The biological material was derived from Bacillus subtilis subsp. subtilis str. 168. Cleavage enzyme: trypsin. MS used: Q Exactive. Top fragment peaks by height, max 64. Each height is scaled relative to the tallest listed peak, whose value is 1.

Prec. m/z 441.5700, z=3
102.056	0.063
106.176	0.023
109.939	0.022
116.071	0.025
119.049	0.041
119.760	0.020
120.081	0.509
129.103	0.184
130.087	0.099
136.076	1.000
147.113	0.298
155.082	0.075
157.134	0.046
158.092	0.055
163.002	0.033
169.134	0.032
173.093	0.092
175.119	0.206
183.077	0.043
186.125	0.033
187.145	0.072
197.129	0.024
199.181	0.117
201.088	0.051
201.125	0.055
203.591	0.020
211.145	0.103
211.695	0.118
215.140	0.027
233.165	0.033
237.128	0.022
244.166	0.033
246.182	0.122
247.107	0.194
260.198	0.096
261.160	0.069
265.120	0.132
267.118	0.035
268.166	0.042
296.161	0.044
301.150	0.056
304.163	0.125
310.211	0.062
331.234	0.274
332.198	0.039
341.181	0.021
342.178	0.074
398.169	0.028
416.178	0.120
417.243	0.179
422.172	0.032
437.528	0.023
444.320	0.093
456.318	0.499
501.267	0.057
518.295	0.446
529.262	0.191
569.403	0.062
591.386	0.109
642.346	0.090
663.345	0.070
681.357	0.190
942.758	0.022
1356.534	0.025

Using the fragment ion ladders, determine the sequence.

The precursor at m/z 441.5700 with charge 3+ has a neutral mass of 1321.688 Da.

y series | from C-terminus | start H2O + H+ (19.018):
y1 175.119: +156.101 = R
y2 304.163: +129.044 = E
y3 417.243: +113.080 = L/I
y4 518.295: +101.052 = T
y5 681.357: +163.062 = Y
Delta (MH+ - last y): 641.34 = a gap, not read here

b fragments, read from the N-terminus, starting with one proton (1.007):
b(n) 301.150: +300.143 = a gap, not read here
b(n) 416.178: +115.028 = D
b(n) 529.262: +113.084 = L/I
b(n) 642.346: +113.084 = L/I

These steps get as far as [gap 300.143]DLLYTLER, leaving the gaps open. Each L may be isoleucine.

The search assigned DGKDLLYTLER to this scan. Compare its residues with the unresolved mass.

- DGK: calculated 300.143, observed 300.143
Whole peptide: calculated 1321.688 Da, measured 1321.688.

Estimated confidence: high, 99%
Fragment annotation:
  102.056 E immonium
  136.076 Y immonium
  158.092 y1-NH3
  175.119 y1
  301.150 b3
  304.163 y2
  341.181 y5++
  398.169 b4-H2O
  416.178 b4
  417.243 y3
  501.267 y4-NH3
  518.295 y4
  529.262 b5
  642.346 b6
  663.345 y5-H2O
  681.357 y5